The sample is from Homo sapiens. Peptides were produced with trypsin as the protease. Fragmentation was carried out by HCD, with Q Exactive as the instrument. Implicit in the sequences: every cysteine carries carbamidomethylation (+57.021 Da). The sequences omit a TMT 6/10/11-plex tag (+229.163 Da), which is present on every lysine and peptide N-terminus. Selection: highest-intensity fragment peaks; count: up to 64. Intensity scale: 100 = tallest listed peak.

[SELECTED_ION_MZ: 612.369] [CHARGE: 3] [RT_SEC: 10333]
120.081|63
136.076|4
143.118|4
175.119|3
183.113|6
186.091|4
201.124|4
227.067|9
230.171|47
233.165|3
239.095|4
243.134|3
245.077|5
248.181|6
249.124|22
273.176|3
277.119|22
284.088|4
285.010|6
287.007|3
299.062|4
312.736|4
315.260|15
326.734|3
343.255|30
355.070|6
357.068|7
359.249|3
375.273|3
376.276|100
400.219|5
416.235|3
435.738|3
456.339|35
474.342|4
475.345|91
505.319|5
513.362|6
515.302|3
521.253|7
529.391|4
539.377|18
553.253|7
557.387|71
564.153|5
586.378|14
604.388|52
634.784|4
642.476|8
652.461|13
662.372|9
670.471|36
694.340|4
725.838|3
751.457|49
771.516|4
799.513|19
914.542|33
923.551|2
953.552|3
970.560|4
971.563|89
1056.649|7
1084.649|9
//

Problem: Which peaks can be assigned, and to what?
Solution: 376.276 -> y1 +K | 475.345 -> y2 +V | 604.388 -> y3 +E | 751.457 -> y4 +F | 343.255 -> b1 +I | 456.339 -> b2 +L | 557.387 -> b3 +T | 670.471 -> b4 +I | 799.513 -> b5 +E | 914.542 -> b6 +D | 971.563 -> b7 +G | 1084.649 -> b8 +I | 359.249 -> y1-NH3 | 586.378 -> y3-H2O | 539.377 -> b3-H2O | 652.461 -> b4-H2O | 953.552 -> b7-H2O | 315.260 -> a1 | 529.391 -> a3 | 642.476 -> a4 | 771.516 -> a5 | 1056.649 -> a8 | 227.067 -> internal ED-H2O | 243.134 -> internal IE | 245.077 -> internal ED | 249.124 -> internal FE-CO | 277.119 -> internal FE | 120.081 -> Imm-F | 230.171 -> tag ion

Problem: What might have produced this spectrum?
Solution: ILTIEDGIFEVK - confident

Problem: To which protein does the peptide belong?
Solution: Heat shock-related 70 kDa protein 2 (HSPA2, P54652), residues 212 to 223 (other genes whose proteins hold it: 1).

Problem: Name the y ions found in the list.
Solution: y1, y2, y3 and y4.

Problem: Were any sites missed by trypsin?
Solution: No missed sites.